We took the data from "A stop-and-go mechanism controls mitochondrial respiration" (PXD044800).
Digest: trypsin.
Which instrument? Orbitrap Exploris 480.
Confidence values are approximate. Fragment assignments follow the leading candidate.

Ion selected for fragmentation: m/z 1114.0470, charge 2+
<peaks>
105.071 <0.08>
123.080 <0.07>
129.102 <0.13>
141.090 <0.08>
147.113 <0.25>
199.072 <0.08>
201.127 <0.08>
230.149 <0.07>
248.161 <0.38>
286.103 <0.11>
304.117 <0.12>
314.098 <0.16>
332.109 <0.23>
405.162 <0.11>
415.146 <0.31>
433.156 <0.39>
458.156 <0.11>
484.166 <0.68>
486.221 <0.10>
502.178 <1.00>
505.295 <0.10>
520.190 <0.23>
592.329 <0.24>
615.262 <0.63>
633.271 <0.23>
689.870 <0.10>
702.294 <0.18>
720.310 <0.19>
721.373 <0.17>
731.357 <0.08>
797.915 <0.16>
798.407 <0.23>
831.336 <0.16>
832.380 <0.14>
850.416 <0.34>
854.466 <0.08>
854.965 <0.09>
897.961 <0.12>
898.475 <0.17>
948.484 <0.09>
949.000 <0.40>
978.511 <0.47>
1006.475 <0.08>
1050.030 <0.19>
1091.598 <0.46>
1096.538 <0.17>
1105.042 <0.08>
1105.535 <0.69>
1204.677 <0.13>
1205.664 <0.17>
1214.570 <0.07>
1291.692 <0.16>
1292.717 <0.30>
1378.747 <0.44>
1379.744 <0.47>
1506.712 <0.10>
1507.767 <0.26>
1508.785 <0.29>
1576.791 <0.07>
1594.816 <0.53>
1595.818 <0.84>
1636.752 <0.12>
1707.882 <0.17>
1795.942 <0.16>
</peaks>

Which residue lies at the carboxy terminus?
That is lysine (K).

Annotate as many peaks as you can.
129.102 -> y1-H2O | 147.113 -> y1 | 199.072 -> b2-H2O | 230.149 -> y2-H2O | 248.161 -> y2 | 304.117 -> a3 | 314.098 -> b3-H2O | 332.109 -> b3 | 405.162 -> a4 | 415.146 -> b4-H2O | 433.156 -> b4 | 502.178 -> b5-H2O | 505.295 -> y5 | 520.190 -> b5 | 592.329 -> y6 | 615.262 -> b6-H2O | 633.271 -> b6 | 689.870 -> y13 2+ | 702.294 -> b7-H2O | 720.310 -> b7 | 721.373 -> y7 | 797.915 -> y15 2+ | 831.336 -> b8-H2O | 850.416 -> y8 | 854.466 -> y16 2+ | 854.965 -> y16 2+ 13C | 897.961 -> y17 2+ | 948.484 -> y18 2+ | 978.511 -> y9 | 1091.598 -> y10 | 1105.042 -> parent-H2O 2+ | 1105.535 -> parent-NH3 2+ | 1204.677 -> y11 | 1291.692 -> y12 | 1378.747 -> y13 | 1379.744 -> y13 13C | 1506.712 -> b14 | 1507.767 -> y14 | 1576.791 -> y15-H2O | 1594.816 -> y15 | 1595.818 -> y15 13C | 1707.882 -> y16

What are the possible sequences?
(ac)-SSDTSLSESSLLKEESGSLTK
Posterior probability: 0.99
Other contenders: none

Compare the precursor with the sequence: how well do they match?
Error in ppm: +2.0 (calculated m/z 1114.0448).

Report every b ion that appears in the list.
b3, b4, b5, b6, b7 and b14.